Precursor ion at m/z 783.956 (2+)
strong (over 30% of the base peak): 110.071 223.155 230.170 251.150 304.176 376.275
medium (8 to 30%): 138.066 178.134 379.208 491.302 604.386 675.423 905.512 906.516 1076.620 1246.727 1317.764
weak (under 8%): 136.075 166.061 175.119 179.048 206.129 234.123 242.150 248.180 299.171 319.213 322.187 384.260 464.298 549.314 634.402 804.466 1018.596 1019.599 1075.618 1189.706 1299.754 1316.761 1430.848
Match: HLAGLGLTEAIDK[+229.1629] [near certain, 99%]
Modified residues: a TMT 6/10/11-plex tag on K13 | Elemental formula: C67[13C]4H120N17[15N]O21 | Source protein: Serpin H1 (Serpinh1, P19324) | Protein positions: 319-331 | Precursor neutral mass: 1565.897 Da | Order not fixed by the main ion series: H1-L2
Ion assignments: 110.071 imm. H | 223.155 a2 | 251.150 b2 | 376.275 y1 | 230.170 cleaved tag | 304.176 b3-H2O | 491.302 y2 | 675.423 y4 | 379.208 b4 | 604.386 y3 | 905.512 y6 | 804.466 y5 | 322.187 b3 | 1075.618 y8 | 242.150 internal LAG | 549.314 b6 | 1316.761 y11 | 299.171 internal AGLG | 1018.596 y7

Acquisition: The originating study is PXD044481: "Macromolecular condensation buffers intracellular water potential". Sample from Mus musculus. Lysis in urea, Lys-C/trypsin digestion, TMT10plex labelling, pooled, basic pH reverse-phase fractionation into 18 fractions, nanoLC-MS/MS on Q Exactive Plus, data-dependent acquisition. Experimental condition: material: primary lung fibroblasts; tmt channels: control, hypoosmotic, hyperosmotic, low temperature, high temperature (duplicates) mixed in one run. Cleavage enzyme: trypsin. The experiment used HCD for fragmentation.